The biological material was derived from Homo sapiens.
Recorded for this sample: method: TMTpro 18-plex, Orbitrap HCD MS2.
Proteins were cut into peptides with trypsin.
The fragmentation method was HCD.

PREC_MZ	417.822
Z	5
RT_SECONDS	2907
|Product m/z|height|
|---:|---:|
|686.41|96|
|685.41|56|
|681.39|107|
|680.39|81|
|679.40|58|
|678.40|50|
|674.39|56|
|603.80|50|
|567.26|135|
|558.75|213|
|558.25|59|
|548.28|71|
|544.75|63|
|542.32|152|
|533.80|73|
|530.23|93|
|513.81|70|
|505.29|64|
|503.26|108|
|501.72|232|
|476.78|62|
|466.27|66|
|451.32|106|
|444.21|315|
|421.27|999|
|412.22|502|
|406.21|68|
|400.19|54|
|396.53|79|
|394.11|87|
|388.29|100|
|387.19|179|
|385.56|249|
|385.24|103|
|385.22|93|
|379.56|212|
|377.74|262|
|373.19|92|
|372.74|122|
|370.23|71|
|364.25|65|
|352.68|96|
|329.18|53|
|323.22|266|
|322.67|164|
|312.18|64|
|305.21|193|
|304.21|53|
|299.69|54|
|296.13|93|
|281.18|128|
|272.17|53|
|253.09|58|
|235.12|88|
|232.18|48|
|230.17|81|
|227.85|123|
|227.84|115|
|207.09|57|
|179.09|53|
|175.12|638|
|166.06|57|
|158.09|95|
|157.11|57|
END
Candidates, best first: {"[TMTpro]-HSDENDGGQPHK[TMTpro]R": "very high, 99%"}
Molecular formula: C74[13C]14H139N25[15N]4O29
Theoretical neutral mass: 2084.0645 Da
Bonds covered: 10 of 12
Ions assigned: y4++ (421.27), y1+ (175.12), b5++ (444.21), b6++ (501.72), b8++ (558.75), cleaved tag (305.21), b4++ (387.19), b3++ (322.67), y7++ (542.32), y4+++ (281.18), y3++ (372.74), y1-NH3+ (158.09), b7++ (530.23), int(PH) (235.12), y7-NH3++ (533.80), y6++ (513.81), y6-NH3++ (505.29), y5-NH3++ (476.78), y1-H2O+ (157.11), y2++ (304.21)